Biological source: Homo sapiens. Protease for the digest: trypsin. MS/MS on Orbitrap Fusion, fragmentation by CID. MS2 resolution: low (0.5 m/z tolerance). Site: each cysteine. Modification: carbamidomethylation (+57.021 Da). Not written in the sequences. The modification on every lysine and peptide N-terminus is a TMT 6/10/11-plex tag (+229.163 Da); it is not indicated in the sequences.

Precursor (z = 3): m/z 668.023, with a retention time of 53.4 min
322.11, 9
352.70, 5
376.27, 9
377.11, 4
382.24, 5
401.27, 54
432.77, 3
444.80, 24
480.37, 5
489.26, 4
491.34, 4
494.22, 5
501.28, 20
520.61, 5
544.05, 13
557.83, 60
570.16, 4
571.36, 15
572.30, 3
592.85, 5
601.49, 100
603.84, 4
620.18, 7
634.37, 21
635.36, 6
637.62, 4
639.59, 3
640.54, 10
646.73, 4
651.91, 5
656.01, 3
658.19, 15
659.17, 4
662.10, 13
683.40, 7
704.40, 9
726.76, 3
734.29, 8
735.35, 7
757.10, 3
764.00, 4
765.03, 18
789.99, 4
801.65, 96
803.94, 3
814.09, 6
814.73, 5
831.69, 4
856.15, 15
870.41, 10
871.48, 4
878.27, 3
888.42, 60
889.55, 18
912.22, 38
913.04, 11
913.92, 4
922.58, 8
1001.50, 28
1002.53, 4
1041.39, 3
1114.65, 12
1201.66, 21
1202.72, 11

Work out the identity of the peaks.
322.11 -> y2+, 352.70 -> y6++, 401.27 -> y7++, 444.80 -> y8++, 494.22 -> y4+, 501.28 -> y9++, 557.83 -> b8++, 571.36 -> b3+, 572.30 -> b3+ isotope, 601.49 -> b9++, 662.10 -> prec-H2O+++, 704.40 -> y6+, 801.65 -> y7+, 870.41 -> b6+, 871.48 -> b6+ isotope, 888.42 -> y8+, 889.55 -> y8+ isotope, 1001.50 -> b7+ or y9+, 1114.65 -> b8+, 1201.66 -> b9+, 1202.72 -> b9+ isotope

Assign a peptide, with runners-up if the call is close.
DILSPDMISPPLGDFR
ID confidence: 0.99
Alternative assignments: nothing close

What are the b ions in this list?
b3, b6, b8 and b9.

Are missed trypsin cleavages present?
It has none.

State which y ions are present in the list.
y2, y4, y6, y7, y8 and y9.